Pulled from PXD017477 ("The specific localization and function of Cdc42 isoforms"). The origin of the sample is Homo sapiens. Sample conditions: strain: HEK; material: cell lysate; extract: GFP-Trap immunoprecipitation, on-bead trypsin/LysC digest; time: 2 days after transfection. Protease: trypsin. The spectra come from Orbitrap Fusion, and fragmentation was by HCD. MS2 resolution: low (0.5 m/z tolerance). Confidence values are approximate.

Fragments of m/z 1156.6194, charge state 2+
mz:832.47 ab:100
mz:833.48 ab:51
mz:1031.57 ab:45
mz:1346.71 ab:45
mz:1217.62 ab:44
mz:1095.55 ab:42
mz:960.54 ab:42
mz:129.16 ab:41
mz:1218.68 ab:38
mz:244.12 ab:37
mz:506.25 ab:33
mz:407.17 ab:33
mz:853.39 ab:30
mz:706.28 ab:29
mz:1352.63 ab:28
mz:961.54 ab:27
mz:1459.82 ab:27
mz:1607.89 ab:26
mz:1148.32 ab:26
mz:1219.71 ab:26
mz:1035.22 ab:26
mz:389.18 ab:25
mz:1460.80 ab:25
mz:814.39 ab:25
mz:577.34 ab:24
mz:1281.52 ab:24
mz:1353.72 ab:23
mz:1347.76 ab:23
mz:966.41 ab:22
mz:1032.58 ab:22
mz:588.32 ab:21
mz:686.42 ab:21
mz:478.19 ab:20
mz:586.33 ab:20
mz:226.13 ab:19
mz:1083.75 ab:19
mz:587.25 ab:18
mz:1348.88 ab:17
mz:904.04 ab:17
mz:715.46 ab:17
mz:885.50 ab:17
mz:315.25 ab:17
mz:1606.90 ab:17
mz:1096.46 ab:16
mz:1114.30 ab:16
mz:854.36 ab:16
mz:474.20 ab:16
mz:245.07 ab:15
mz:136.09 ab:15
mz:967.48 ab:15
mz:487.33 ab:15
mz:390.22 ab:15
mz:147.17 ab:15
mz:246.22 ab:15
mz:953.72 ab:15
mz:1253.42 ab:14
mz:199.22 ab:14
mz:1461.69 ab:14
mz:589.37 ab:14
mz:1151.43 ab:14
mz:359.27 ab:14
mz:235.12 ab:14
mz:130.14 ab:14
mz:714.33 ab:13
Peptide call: DKYVAEFLEWAKPFTQLVK (99%)
Molecular formula: C112H166N24O29; Error: -0.4 ppm; Share of listed intensity explained: 75%; Cleavages seen: 15 of 18; Species: Homo sapiens; Observed mass: 2311.224 Da
Ion assignments:
129.16: y1-H2O
136.09: imm Y
147.17: y1
226.13: b2-H2O
244.12: b2
359.27: y3
389.18: b3-H2O
407.17: b3
478.19: a4
487.33: y4
506.25: b4
577.34: b5
588.32: y5
706.28: b6
814.39: y7-H2O
832.47: y7
833.48: y7 iso1
853.39: b7
854.36: b7 iso1
904.04: y15^2+
953.72: y16^2+
960.54: y8
961.54: y8 iso1
966.41: b8
967.48: b8 iso1
1031.57: y9
1032.58: y9 iso1
1035.22: y17^2+
1083.75: b18^2+
1095.55: b9
1096.46: b9 iso1
1217.62: y10
1218.68: y10 iso1
1281.52: b10
1346.71: y11
1347.76: y11 iso1
1352.63: b11
1353.72: b11 iso1
1459.82: y12
1460.80: y12 iso1
1606.90: y13